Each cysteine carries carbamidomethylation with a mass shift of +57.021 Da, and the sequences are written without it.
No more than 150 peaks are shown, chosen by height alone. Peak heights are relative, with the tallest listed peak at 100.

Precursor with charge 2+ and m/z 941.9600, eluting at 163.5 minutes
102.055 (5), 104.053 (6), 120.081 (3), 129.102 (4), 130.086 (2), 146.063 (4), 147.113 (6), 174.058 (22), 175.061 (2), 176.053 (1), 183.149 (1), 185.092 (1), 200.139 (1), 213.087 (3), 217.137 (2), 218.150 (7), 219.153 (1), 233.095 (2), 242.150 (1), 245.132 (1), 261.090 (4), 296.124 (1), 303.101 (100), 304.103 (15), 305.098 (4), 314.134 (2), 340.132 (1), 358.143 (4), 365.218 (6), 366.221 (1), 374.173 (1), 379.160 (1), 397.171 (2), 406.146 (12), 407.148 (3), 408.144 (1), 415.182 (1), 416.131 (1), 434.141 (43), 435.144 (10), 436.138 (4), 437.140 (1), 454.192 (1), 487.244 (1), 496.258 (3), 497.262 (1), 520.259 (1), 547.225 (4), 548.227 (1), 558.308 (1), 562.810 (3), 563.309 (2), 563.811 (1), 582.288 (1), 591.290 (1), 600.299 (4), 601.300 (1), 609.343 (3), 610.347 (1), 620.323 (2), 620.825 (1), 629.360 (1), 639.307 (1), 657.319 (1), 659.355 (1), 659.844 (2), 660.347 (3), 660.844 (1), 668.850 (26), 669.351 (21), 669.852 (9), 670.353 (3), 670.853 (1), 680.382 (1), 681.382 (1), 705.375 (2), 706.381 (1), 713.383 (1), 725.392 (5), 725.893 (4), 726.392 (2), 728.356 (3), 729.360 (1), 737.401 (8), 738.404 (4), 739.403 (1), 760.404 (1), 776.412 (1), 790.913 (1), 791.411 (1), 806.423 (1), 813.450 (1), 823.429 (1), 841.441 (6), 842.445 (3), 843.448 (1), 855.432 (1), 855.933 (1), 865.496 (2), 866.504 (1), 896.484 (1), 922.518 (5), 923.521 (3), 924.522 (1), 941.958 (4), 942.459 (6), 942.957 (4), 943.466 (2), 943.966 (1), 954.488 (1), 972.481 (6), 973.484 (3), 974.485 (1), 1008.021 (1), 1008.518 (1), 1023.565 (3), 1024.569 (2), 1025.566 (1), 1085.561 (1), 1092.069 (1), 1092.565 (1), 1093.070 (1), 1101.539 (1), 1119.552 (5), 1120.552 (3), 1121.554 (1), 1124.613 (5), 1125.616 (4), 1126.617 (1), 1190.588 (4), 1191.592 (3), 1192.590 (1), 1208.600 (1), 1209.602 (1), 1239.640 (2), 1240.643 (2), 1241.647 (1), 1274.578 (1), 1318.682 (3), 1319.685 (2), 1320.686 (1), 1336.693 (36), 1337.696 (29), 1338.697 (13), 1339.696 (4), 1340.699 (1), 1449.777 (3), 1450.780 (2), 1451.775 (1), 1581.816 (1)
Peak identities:
m/z 147.113: y1 +K
m/z 218.150: y2 +A
m/z 365.218: y3 +F
m/z 496.258: y4 +M
m/z 609.343: y5 +L
m/z 680.382: y6 +A
m/z 737.401: y7 +G
m/z 865.496: y8 +K
m/z 922.518: y9 +G
m/z 1023.565: y10 +T
m/z 1124.613: y11 +T
m/z 562.810: y11^2
m/z 1239.640: y12 +D
m/z 620.323: y12^2
m/z 1336.693: y13 +P
m/z 668.850: y13^2
m/z 1449.777: y14 +L
m/z 725.392: y14^2
m/z 790.913: y15^2 +M
m/z 855.432: y16^2 +E
m/z 174.058: b1 +(+42.01)-M
m/z 303.101: b2 +E
m/z 434.141: b3 +M
m/z 547.225: b4 +L
m/z 1274.578: b12
m/z 129.102: y1-H2O
m/z 130.086: y1-NH3
m/z 200.139: y2-H2O
m/z 1318.682: y13-H2O
m/z 659.844: y13-H2O^2
m/z 416.131: b3-H2O
m/z 146.063: a1
m/z 406.146: a3
m/z 941.958: parent^2
m/z 185.092: int(PD-CO)
m/z 213.087: int(PD)
m/z 217.137: int(ML-CO)
m/z 233.095: int(EM-CO)
m/z 242.150: int(GAL)
m/z 245.132: int(ML)
m/z 261.090: int(EM)
m/z 296.124: int(PDT-H2O)
m/z 314.134: int(PDT)
m/z 374.173: int(EML)
m/z 415.182: int(PDTT)
m/z 600.299: int(PDTTGK)
m/z 102.055: imm. E
m/z 104.053: imm. M
m/z 120.081: imm. F
m/z 175.061: b1 M+1
m/z 219.153: y2 M+1
m/z 304.103: b2 M+1
m/z 366.221: y3 M+1
m/z 407.148: a3 M+1
m/z 435.144: b3 M+1
m/z 497.262: y4 M+1
m/z 548.227: b4 M+1
m/z 563.309: y11^2 M+1
m/z 563.811: y11^2 M+2
m/z 601.300: int(PDTTGK) M+1
m/z 610.347: y5 M+1
m/z 620.825: y12^2 M+1
m/z 660.347: y13-H2O^2 M+1
m/z 660.844: y13-H2O^2 M+2
m/z 669.351: y13^2 M+1
m/z 669.852: y13^2 M+2
m/z 670.353: y13^2 M+3
m/z 681.382: y6 M+1
m/z 725.893: y14^2 M+1
m/z 726.392: y14^2 M+2
m/z 738.404: y7 M+1
m/z 739.403: y7 M+2
m/z 791.411: y15^2 M+1
m/z 855.933: y16^2 M+1
m/z 866.504: y8 M+1
m/z 923.521: y9 M+1
m/z 924.522: y9 M+2
m/z 942.459: parent^2 M+1
m/z 942.957: parent^2 M+2
m/z 943.466: parent^2 M+3
m/z 1024.569: y10 M+1
m/z 1025.566: y10 M+2
m/z 1125.616: y11 M+1
m/z 1126.617: y11 M+2
m/z 1240.643: y12 M+1
m/z 1241.647: y12 M+2
m/z 1319.685: y13-H2O M+1
m/z 1320.686: y13-H2O M+2
m/z 1337.696: y13 M+1
m/z 1338.697: y13 M+2
m/z 1339.696: y13 M+3
m/z 1450.780: y14 M+1
m/z 1451.775: y14 M+2
First choice: (+42.01)-MEMLPDTTGKGALMFAK (prob. 99%)
Molecular formula: C82H135N19O25S3 | Monoisotopic mass: 1881.9039 Da | Intensity explained: 86% | Bond coverage: 16 of 16 | Protein: Synaptopodin-2 (SYNPO2, Q9UMS6) | Position in protein: 481-497 | Stretches of unproven order: none

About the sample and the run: Organism: Homo sapiens. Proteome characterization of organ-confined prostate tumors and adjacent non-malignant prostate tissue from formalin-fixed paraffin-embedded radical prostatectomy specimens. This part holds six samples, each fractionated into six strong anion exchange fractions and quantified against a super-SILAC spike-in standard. Digestion was done with trypsin. Fragmentation method: HCD.